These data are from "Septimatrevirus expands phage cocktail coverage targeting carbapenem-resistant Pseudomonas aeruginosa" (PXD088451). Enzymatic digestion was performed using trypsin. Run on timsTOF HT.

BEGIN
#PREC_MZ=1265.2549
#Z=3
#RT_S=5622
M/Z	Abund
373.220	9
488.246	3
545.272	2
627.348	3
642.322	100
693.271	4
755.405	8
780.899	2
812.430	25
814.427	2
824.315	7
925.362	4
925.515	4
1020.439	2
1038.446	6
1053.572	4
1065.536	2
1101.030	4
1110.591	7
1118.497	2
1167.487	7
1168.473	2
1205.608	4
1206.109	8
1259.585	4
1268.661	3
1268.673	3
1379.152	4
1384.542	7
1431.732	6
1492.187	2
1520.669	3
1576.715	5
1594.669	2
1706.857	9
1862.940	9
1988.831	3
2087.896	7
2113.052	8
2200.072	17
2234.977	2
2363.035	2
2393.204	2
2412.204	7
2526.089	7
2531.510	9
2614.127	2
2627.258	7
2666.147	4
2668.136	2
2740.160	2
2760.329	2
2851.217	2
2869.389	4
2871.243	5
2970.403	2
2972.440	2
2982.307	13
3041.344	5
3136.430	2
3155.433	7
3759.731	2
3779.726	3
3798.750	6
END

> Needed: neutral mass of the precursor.
Subtract 1.00728 from the m/z and multiply the result by 3: 3792.743 Da.

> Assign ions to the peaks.
| m/z | ion |
|---|---|
| 373.220 | y3 +PTR |
| 488.246 | y4 +D |
| 545.272 | y5 +G |
| 642.322 | y6 +P |
| 755.405 | y7 +L |
| 812.430 | y8 +G |
| 925.515 | y9 +L |
| 1053.572 | y10 +Q |
| 1110.591 | y11 +G |
| 1268.661 | y13 +SA |
| 1431.732 | y14 +Y |
| 1706.857 | y16 +FQ |
| 1862.940 | y18 +GV |
| 2113.052 | y20 +SY |
| 2200.072 | y21 +S |
| 1205.608 | y23^2 +PI |
| 2627.258 | y25 +GC(cam) |
| 2869.389 | y27 +IE |
| 693.271 | b6 |
| 824.315 | b7 +M |
| 925.362 | b8 +T |
| 1038.446 | b9 +I |
| 1167.487 | b10 +E |
| 1384.542 | b12 +GC(cam) |
| 1594.669 | b14 +PI |
| 1988.831 | b18 |
| 2087.896 | b19 +V |
| 2234.977 | b20 +F |
| 2363.035 | b21 +Q |
| 2526.089 | b22 +Y |
| 2982.307 | b27 |
| 2393.204 | y23-NH3 |
| 1020.439 | b9-H2O |
| 2666.147 | b24-H2O |
| 2851.217 | b26-H2O |
| 1259.585 | precursor-NH3^3 |
| 1206.109 | y23^2 iso1 |

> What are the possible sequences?
IDEN(deam)GYMTIEGC(cam)PISSYGVFQYSAGQLGLPGDPTR
Certainty: 90%

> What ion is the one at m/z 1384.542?
The ion observed at m/z 1384.542 is b12. It represents the first 12 residues (IDENGYMTIEGC), charge 1+.

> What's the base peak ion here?
That peak, m/z 642.322, is y6: the last 6 residues (PGDPTR), charge 1+.

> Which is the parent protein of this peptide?
Virion protein (A0A6M4B745, Pseudomonas phage), residues 8 to 42.